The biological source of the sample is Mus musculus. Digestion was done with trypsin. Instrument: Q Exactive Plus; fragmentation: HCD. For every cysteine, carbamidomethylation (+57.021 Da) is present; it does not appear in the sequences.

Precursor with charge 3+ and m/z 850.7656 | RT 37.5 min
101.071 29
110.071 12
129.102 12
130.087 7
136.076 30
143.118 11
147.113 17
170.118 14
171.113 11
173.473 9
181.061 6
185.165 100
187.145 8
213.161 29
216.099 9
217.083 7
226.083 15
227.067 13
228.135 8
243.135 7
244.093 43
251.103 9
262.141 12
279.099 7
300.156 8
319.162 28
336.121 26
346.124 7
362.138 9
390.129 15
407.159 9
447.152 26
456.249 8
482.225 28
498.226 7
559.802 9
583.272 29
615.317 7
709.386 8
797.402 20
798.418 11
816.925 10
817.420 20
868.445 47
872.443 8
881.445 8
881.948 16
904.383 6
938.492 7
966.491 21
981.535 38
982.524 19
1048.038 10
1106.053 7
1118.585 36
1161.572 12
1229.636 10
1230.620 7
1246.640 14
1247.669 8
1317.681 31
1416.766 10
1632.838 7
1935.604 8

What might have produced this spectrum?
LVQDYGLESEVAQHLAK[hydroxyisobutyryl]TYGDK
Confidence: 90%

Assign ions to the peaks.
{"101.071": "immonium Q", "110.071": "immonium H", "129.102": "y1-H2O+", "130.087": "y1-NH3+", "136.076": "immonium Y", "143.118": "internal GL-CO", "147.113": "y1+", "171.113": "internal GL", "185.165": "a2+", "213.161": "b2+", "216.099": "internal QD-CO", "217.083": "internal ES", "228.135": "internal VQ", "243.135": "internal LE", "244.093": "internal QD", "251.103": "internal DY-CO", "262.141": "y2+", "279.099": "internal DY", "300.156": "internal GLE", "319.162": "y3+", "336.121": "internal DYG", "346.124": "internal ESE", "407.159": "internal QDY", "456.249": "b4+", "482.225": "y4+", "559.802": "y9++", "583.272": "y5+", "615.317": "y10-NH3++", "797.402": "y6+", "816.925": "y14++", "817.420": "y14++ M+1", "868.445": "y7+", "872.443": "y15-H2O++", "881.445": "y15++", "881.948": "y15++ M+1", "966.491": "y17++", "981.535": "y8+", "1048.038": "y18++", "1118.585": "y9+", "1229.636": "y10-NH3+", "1246.640": "y10+", "1317.681": "y11+", "1416.766": "y12+", "1632.838": "y14+"}